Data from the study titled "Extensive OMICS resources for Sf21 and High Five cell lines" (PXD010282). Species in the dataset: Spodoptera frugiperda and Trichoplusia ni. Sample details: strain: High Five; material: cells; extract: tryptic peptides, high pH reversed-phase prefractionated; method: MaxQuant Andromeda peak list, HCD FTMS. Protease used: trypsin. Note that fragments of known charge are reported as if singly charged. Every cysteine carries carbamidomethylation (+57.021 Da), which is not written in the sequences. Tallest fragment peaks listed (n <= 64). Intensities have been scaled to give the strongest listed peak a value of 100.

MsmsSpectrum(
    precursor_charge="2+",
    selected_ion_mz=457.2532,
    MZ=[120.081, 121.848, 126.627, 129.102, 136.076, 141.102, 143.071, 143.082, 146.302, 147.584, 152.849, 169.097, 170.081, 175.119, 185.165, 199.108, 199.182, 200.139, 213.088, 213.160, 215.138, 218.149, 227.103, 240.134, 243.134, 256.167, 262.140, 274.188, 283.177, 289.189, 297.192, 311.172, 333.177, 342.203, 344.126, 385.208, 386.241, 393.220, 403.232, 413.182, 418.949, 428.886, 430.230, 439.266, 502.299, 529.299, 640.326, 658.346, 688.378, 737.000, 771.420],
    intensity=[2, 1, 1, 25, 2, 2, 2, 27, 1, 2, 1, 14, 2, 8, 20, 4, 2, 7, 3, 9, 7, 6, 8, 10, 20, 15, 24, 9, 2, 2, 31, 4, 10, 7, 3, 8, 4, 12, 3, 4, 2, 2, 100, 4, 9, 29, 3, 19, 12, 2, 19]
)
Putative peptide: [Carbamyl]-VIEVPAKD
Confidence: 0.80
Neutral mass: 912.492 Da
Ions assigned: 430.230 [y4]; 297.192 [internal PAK]; 529.299 [y5]; 143.082 [b1]; 262.140 [y2]; 243.134 [internal IE]; 658.346 [y6]; 771.420 [y7]; 256.167 [b2]; 169.097 [internal PA]; 333.177 [y3]; 385.208 [b3]; 342.203 [internal IEV]; 215.138 [internal IE-CO]; 200.139 [internal AK]; 640.326 [y6-H2O]; 141.102 [internal PA-CO]